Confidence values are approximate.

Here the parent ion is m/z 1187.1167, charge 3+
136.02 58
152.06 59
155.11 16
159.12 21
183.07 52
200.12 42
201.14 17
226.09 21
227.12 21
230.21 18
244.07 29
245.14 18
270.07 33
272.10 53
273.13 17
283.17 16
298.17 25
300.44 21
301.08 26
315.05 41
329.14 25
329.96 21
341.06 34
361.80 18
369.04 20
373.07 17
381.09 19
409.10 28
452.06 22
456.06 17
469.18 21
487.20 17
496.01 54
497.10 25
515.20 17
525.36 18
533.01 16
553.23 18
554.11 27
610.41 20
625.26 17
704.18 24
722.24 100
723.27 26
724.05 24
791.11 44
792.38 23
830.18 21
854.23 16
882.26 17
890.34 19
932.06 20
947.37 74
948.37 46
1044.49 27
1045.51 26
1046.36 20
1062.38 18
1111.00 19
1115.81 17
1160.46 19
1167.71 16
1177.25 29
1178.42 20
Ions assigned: none made
Candidates, best first: no confident match

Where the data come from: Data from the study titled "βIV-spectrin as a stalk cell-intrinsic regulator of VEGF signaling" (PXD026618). Taxon: Mus musculus. The sample: material: endothelial cells; extract: phosphopeptide enrichment, TiO2. Acquired on Orbitrap Fusion Lumos. Fragment tolerance: 0.5 m/z.